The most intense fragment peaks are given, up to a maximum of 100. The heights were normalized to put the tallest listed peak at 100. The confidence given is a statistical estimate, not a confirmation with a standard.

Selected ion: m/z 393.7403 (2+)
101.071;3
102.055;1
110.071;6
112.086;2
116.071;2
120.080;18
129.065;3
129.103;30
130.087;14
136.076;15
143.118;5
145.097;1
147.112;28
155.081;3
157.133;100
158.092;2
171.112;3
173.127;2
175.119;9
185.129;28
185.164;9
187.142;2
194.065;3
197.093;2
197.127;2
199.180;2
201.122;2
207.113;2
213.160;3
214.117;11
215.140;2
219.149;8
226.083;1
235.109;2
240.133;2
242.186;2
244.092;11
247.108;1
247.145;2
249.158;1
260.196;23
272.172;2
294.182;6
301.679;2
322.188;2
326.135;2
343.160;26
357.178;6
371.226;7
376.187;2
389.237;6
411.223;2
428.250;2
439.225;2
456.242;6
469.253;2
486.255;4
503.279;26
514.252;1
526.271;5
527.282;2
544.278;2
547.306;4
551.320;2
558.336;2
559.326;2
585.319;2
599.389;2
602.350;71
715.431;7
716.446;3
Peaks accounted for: 147.112 (y1) | 260.196 (y2) | 389.237 (y3) | 503.279 (y4) | 602.350 (y5) | 301.679 (y5^2) | 715.431 (y6) | 185.129 (b2) | 527.282 (b5) | 129.103 (y1-18) | 130.087 (y1-17) | 242.186 (y2-18) | 371.226 (y3-18) | 486.255 (y4-17) | 585.319 (y5-17) | 157.133 (a2) | 185.164 (LV-28 internal) | 213.160 (LV internal) | 214.117 (VN internal) | 226.083 (NE-18 internal) | 244.092 (NE internal) | 343.160 (VNE internal) | 357.178 (NEL internal) | 456.242 (LVNE internal) | 102.055 (imm(E))
Match: ALVNELK
P(correct): 99%
Modifications: none
Formula: C35H63N9O11
Mass error: +1.7 ppm
Intensity explained: 74%
Bonds covered: 6 of 6
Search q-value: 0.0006
Observed mass: 785.466 Da

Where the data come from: The sample derives from Arabidopsis thaliana. Protease: trypsin. The peptides were measured on Q Exactive Plus.